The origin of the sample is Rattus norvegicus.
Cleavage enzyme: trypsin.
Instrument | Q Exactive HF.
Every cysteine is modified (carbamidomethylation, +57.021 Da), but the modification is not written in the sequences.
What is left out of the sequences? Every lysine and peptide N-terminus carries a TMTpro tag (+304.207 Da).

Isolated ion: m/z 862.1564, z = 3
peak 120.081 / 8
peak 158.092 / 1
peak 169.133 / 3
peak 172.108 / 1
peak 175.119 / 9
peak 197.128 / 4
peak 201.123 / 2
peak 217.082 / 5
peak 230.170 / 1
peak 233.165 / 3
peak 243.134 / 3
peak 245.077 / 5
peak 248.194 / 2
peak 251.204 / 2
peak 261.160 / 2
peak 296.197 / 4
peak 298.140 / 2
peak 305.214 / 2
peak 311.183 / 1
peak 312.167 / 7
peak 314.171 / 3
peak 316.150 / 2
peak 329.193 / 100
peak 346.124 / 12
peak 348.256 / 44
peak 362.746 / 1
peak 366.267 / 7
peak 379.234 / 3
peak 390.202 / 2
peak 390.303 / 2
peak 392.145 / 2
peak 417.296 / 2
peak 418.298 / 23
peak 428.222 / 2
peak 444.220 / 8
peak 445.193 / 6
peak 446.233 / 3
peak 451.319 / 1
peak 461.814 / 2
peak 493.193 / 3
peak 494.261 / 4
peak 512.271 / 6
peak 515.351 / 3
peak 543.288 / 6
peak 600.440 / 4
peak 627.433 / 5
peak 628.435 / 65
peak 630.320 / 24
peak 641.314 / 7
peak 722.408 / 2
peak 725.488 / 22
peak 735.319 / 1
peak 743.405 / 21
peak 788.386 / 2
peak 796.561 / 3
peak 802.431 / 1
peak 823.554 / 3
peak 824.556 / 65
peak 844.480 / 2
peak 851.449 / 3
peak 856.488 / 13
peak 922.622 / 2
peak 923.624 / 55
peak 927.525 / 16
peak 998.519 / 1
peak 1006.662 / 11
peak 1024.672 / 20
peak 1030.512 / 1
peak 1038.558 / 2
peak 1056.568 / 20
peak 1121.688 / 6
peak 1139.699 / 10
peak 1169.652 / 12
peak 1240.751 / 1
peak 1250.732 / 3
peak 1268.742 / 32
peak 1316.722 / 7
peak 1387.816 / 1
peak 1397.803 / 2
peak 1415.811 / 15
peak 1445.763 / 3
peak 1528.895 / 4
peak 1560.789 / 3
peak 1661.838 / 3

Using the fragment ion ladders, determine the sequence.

With m/z 862.1564 and charge 3+, the precursor has a neutral mass of 2583.447 Da.

y ions: C-terminus first, starting mass water plus a proton (19.018):
y1 175.119: +156.101 = R
y3 329.193: +154.074 = a gap that may be G + P (this step gives no order)
y4 444.220: +115.027 = D
y5 543.288: +99.068 = V
y6 630.320: +87.032 = S
y7 743.405: +113.085 = L/I
y8 856.488: +113.083 = L/I
y9 927.525: +71.037 = A
y10 1056.568: +129.043 = E
y11 1169.652: +113.084 = L/I
y12 1316.722: +147.070 = F
y13 1445.763: +129.041 = E
y14 1560.789: +115.026 = D
y15 1661.838: +101.049 = T
From the last y ion to the intact peptide (MH+): 922.62 = residues left unassigned

b ladder as read from the N-terminus, with a proton (1.007) as the base:
b1 418.298: +417.291 = L/I with the terminal +304.21
b2 515.351: +97.053 = P
b3 628.435: +113.084 = L/I
b4 725.488: +97.053 = P
b5 824.556: +99.068 = V
b6 923.624: +99.068 = V
b7 1024.672: +101.048 = T
b8 1139.699: +115.027 = D
b9 1268.742: +129.043 = E
b10 1415.811: +147.069 = F
b11 1528.895: +113.084 = L/I

So far the sequence reads LPLPVVTDEFLEALLSVD(154.074 Da)R, with masses in place of the unread parts. Mass does not tell L from I, so L stands for either.

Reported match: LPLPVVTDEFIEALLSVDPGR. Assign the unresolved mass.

154.074: PG, 154.074 by calculation
Its calculated mass is 2583.448 Da, and the precursor gives 2583.447.

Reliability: confident
Interpreted peaks: 120.081 = Imm-F | 158.092 = y1-17 | 169.133 = PV-28 internal | 175.119 = y1 | 197.128 = PV internal | 201.123 = VT internal | 217.082 = TD internal | 233.165 = FI-28 internal | 243.134 = IE internal | 245.077 = DE internal | 261.160 = FI internal | 296.197 = PVV internal | 298.140 = VTD-18 internal | 305.214 = intact tag | 311.183 = y3-18 | 312.167 = y3-17 | 314.171 = IEA internal | 316.150 = VTD internal | 329.193 = y3 | 346.124 = TDE internal | 390.202 = EFI internal | 390.303 = a1 | 392.145 = DEF internal | 418.298 = b1 | 444.220 = y4 | 445.193 = VTDE internal | 493.193 = TDEF internal | 512.271 = PVVTD internal | 515.351 = b2 | 543.288 = y5 | 600.440 = a3 | 628.435 = b3 | 630.320 = y6 | 641.314 = PVVTDE internal | 725.488 = b4 | 743.405 = y7 | 796.561 = a5 | 824.556 = b5 | 856.488 = y8 | 923.624 = b6 | 927.525 = y9 | 1006.662 = b7-18 | 1024.672 = b7 | 1038.558 = y10-18 | 1056.568 = y10 | 1121.688 = b8-18 | 1139.699 = b8 | 1169.652 = y11 | 1240.751 = a9 | 1250.732 = b9-18 | 1268.742 = b9 | 1316.722 = y12 | 1387.816 = a10 | 1397.803 = b10-18 | 1415.811 = b10 | 1445.763 = y13 | 1528.895 = b11 | 1560.789 = y14 | 1661.838 = y15